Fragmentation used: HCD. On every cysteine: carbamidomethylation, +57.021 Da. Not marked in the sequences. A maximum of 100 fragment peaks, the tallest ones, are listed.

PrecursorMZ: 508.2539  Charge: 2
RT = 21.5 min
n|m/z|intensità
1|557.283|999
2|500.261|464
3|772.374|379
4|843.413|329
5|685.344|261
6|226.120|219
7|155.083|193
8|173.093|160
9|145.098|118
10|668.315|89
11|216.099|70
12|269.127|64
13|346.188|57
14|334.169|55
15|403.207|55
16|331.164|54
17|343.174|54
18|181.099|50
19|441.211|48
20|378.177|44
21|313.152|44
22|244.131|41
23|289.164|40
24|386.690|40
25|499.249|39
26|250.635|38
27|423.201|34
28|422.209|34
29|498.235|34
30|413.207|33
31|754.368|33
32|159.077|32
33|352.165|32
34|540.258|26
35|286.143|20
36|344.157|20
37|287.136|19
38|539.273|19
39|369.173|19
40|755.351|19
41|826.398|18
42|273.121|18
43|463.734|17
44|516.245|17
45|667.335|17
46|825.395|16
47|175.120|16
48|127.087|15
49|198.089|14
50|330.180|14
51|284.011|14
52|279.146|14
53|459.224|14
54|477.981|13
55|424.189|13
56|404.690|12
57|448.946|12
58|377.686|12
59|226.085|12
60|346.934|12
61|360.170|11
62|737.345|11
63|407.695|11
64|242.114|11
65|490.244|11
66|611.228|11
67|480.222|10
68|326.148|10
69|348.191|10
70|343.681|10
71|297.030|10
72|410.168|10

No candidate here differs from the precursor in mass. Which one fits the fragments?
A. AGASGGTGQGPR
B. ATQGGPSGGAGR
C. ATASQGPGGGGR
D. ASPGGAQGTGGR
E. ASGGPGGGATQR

C. Ion types: b and y; matched: 3 for A, 4 for B, 19 for C, 5 for D and 4 for E.

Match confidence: almost certain
Fragment ions: 145.098: a2, 155.083: b2-H2O, 159.077: int. AS, 173.093: b2, 175.120: y1, 198.089: int. SQ-H2O, 216.099: int. SQ, 226.120: b3-H2O, 244.131: b3, 250.635: y6^2, 269.127: int. GPGG, 273.121: int. SQG, 279.146: y7^2, 287.136: int. ASQ, 289.164: y3, 313.152: b4-H2O, 326.148: int. PGGGG, 331.164: b4, 343.174: y8^2, 344.157: int. ASQG, 346.188: y4, 377.686: y9-H2O^2, 378.177: y9-NH3^2, 386.690: y9^2, 403.207: y5, 413.207: y10-H2O^2, 422.209: y10^2, 441.211: b5-H2O, 459.224: b5, 463.734: y11-H2O^2, 498.235: b6-H2O, 499.249: precursor-H2O^2, 500.261: y6, 516.245: b6, 540.258: y7-NH3, 557.283: y7, 668.315: y8-NH3, 685.344: y8, 754.368: y9-H2O, 755.351: y9-NH3, 772.374: y9, 825.395: y10-H2O, 843.413: y10